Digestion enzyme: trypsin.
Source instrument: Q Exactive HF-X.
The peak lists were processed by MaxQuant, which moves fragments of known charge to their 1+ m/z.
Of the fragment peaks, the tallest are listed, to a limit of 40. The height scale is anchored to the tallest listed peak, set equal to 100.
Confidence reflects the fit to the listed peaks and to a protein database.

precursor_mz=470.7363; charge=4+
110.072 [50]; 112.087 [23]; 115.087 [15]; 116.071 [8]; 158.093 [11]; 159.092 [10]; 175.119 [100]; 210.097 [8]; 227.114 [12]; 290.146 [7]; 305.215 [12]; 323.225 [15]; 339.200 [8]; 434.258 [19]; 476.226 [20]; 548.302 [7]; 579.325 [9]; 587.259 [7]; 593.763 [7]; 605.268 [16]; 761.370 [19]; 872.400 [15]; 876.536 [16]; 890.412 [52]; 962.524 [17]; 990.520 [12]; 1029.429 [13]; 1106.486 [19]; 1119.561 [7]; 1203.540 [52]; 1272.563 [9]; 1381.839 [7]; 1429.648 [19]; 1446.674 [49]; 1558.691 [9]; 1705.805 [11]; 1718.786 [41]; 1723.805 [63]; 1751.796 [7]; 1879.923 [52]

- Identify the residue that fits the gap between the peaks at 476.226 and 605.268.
  A gap of 129.042 fits glutamate (E), residue mass 129.043.

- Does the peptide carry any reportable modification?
  Yes. Mods: a TMTpro tag on the N-terminus.

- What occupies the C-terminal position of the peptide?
  Arginine (R).

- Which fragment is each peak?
  y1 +R: 175.12
y2 +D: 290.15
y3 +W: 476.23
y4 +E: 605.27
y5 +R: 761.37
y6 +E: 890.41
y8 +SE: 1106.49
y9 +P: 1203.54
y11 +SR: 1446.67
b1 +[+304.2071]-E: 434.26
b3²⁺ +SR: 339.20
b6 +PSE: 990.52
b7 +E: 1119.56
b11: 1705.81
y1-NH3: 158.09
y4-H2O: 587.26
y6-H2O: 872.40
y9-NH3²⁺: 593.76
y11-NH3: 1429.65
a6: 962.52
parent: 1879.92
immonium R-NH3: 112.09
immonium W: 159.09
intact tag: 305.22

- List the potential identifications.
  [+304.2071]-ESRPSEEREWDR
Chance of being right: 99%